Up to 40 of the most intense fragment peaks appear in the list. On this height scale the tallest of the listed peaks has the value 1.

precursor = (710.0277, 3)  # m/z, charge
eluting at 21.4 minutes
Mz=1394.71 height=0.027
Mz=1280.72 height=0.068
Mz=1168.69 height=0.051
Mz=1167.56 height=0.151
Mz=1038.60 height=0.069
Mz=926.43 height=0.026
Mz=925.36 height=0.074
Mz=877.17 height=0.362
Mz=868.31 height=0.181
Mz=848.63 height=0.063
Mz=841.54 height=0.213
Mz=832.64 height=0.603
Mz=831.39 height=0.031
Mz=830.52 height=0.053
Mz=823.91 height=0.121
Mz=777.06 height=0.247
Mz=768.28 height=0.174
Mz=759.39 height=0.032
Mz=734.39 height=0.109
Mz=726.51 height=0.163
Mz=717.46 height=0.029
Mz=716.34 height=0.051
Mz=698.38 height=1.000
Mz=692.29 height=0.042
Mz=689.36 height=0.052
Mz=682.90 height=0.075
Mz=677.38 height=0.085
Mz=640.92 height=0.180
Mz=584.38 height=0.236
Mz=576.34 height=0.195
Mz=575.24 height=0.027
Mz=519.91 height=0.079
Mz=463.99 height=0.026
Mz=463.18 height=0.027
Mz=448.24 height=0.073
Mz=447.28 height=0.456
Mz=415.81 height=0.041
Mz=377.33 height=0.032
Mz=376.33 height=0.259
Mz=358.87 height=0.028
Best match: (+229.16)-M(+15.99)SGGW(+31.99)ELELNGTEAK(+229.16) - medium, 80%
Fragment assignments: y1 (376.33) | y2 (447.28) | y3 (576.34) | y4 (677.38) | y5 (734.39) | b6 (925.36) | b6(2+) (463.18) | b7 (1038.60) | b7(2+) (519.91) | b8 (1167.56) | b8(2+) (584.38) | b9 (1280.72) | b9(2+) (640.92) | b10 (1394.71) | b11(2+) (726.51) | b12(2+) (777.06) | b13(2+) (841.54) | b14(2+) (877.17) | y5-H2O (716.34) | y6-H2O (830.52) | y13-H2O(2+) (823.91) | b8-H2O(2+) (575.24) | b13-H2O(2+) or y13(2+) (832.64) | y2 M+1 (448.24) | y6-H2O M+1 (831.39) | b6 M+1 (926.43) | b8 M+1 (1168.69)

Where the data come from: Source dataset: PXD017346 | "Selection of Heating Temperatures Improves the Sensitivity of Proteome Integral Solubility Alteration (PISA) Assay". Origin (species): Homo sapiens. Sample details: material: cell line lysate. Protease for the digest: trypsin. Setup: Orbitrap Fusion, CID. Fragment masses are of low resolution, good to about 0.5 m/z.